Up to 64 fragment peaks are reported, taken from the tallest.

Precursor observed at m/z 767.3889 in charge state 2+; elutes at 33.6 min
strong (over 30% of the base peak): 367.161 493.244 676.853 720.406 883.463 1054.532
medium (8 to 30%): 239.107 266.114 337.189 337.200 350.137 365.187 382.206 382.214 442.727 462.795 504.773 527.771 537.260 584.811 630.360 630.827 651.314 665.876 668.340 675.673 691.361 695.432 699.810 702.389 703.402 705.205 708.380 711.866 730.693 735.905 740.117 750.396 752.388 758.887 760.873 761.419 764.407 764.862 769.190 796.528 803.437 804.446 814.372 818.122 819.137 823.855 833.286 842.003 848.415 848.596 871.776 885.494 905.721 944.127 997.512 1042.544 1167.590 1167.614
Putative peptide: [-17.0265]-QGPVQKVYNGLQGY
Estimated probability: 99%
Modifications: cyclisation to pyroglutamate on the N-terminus; Theoretical neutral mass: 1532.7623 Da; Matched intensity: 57%; Bonds covered: 11 of 13; Organism: Mus musculus; Observed mass: 1532.763 Da; Residues the ladder does not order: G2-P3, K6-V7
Identified fragments:
| m/z | ion |
|---|---|
| 239.107 | y2 |
| 367.161 | y3 |
| 537.260 | y5 |
| 651.314 | y6 |
| 814.372 | y7 |
| 711.866 | y13 2+ |
| 266.114 | b3 |
| 365.187 | b4 |
| 493.244 | b5 |
| 720.406 | b7 |
| 883.463 | b8 |
| 997.512 | b9 |
| 1054.532 | b10 |
| 527.771 | b10 2+ |
| 1167.614 | b11 |
| 676.853 | b13 2+ |
| 350.137 | y3-NH3 |
| 702.389 | b7-H2O |
| 668.340 | b13-NH3 2+ |
| 337.189 | a4 |
| 758.887 | precursor-NH3 2+ |
| 382.206 | internal GPVQ |

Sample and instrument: Organism of origin: Mus musculus. Conditions of this sample: material: liver; extract: endogenous peptide extract. Note that the peptides were measured with no protease digestion. Which instrument? timsTOF HT.